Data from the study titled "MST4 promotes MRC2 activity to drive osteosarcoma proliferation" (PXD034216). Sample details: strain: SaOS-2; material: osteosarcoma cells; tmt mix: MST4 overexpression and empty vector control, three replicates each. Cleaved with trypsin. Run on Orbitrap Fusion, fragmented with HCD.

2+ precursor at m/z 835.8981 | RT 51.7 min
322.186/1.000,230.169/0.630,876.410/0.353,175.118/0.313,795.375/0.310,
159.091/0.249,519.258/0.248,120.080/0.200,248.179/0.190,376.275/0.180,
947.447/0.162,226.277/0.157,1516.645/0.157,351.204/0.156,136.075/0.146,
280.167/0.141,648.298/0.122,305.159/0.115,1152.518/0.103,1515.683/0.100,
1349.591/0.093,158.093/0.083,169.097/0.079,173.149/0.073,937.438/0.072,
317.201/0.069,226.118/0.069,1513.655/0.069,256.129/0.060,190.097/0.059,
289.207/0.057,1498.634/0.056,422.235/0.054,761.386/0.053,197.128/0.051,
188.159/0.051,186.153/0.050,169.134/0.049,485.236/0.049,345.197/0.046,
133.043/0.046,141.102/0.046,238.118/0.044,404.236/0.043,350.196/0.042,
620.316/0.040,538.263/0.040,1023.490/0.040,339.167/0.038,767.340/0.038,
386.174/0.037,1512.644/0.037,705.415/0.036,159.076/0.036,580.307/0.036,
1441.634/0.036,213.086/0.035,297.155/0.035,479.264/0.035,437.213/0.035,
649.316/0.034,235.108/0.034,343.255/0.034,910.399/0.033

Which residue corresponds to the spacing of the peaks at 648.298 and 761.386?
Measured gap 113.088 versus residue mass 113.084: a match to leucine or isoleucine (L/I).

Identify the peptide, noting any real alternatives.
(+229.16)-SSDELDAWTDFR, 0.99

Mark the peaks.
  175.118 y1 +R
  322.186 y2 +F
  437.213 y3 +D
  538.263 y4 +T
  795.375 y6 +AW
  910.399 y7 +D
  1023.490 y8 +L
  1152.518 y9 +E
  317.201 b1 +(+229.16)-S
  404.236 b2 +S
  519.258 b3 +D
  648.298 b4 +E
  761.386 b5 +L
  876.410 b6 +D
  947.447 b7 +A
  1349.591 b10 +WTD
  158.093 y1-NH3
  305.159 y2-NH3
  289.207 a1
  120.080 Imm-F
  159.091 Imm-W
  230.169 cleaved tag

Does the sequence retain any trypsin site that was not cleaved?
No, none.